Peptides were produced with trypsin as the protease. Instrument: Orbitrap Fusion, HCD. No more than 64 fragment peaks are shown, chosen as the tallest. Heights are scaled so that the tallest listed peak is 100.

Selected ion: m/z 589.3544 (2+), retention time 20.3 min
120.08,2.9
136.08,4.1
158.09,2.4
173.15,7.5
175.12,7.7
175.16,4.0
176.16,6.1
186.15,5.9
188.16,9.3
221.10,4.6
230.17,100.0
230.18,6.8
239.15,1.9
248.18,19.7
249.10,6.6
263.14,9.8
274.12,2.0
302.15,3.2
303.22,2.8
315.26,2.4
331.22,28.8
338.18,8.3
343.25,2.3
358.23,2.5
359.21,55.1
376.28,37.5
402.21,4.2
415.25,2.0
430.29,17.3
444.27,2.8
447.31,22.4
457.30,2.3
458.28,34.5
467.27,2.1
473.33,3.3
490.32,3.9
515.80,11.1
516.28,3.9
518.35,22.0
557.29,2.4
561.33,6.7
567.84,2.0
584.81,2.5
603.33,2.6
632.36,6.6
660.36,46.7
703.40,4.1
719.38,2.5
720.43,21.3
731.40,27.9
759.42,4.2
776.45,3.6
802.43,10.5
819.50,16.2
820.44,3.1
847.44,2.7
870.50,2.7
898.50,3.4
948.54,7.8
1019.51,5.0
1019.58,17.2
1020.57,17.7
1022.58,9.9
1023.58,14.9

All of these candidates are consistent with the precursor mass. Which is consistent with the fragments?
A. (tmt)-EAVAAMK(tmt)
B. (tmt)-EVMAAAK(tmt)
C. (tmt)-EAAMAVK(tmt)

(tmt)-EVMAAAK(tmt), listed as B.

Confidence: 95%
Annotated peaks: 230.17 is intact tag; 274.12 is MAA internal; 302.15 is VMA internal; 331.22 is a1; 359.21 is b1; 376.28 is y1; 430.29 is a2; 447.31 is y2; 458.28 is b2; 518.35 is y3; 561.33 is a3; 632.36 is a4; 660.36 is b4; 703.40 is y5-NH3; 720.43 is y5; 731.40 is b5; 802.43 is b6; 819.50 is y6